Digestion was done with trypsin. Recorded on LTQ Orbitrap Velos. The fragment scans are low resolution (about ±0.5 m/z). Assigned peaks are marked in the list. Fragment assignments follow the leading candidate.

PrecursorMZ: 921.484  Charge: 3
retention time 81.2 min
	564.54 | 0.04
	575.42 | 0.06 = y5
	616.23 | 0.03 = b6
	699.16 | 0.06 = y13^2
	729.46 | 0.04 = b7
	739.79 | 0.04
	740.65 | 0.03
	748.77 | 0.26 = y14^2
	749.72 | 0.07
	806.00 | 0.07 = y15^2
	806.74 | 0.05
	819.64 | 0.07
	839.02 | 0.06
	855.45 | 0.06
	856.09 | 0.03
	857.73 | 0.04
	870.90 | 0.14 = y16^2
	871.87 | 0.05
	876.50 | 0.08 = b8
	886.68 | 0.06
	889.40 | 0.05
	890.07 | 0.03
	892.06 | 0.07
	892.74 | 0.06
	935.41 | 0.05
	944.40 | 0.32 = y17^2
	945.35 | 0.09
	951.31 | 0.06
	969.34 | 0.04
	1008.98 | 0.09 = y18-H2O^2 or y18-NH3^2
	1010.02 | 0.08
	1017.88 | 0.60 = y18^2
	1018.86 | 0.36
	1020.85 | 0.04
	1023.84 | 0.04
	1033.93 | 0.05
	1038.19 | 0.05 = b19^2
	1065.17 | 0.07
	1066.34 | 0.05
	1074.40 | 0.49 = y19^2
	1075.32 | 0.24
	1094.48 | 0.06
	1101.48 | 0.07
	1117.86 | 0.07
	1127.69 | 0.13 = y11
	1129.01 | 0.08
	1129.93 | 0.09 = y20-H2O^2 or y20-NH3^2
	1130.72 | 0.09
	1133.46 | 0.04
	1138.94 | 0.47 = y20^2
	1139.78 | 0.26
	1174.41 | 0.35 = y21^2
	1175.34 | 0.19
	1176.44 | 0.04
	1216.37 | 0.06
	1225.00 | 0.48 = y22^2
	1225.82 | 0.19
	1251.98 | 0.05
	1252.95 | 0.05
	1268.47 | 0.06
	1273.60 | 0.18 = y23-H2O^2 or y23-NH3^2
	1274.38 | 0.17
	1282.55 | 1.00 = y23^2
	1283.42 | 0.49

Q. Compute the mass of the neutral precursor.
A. In daltons, 2761.430, from (m/z − 1.00728) × 3.

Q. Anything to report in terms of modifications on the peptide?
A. Modifications to report: none.

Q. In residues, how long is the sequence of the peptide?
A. Residues: 25.

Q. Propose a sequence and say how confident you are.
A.
1) AQDTAELFFEDVRLPASALLGKENK, 0.99

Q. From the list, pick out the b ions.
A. b6, b7, b8 and b19.

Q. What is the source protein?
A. Long-chain specific acyl-CoA dehydrogenase, mitochondrial (RCJMB04_19o8, Q5ZJ93), residues 256 to 280 (not unique: other genes encoding it, 1).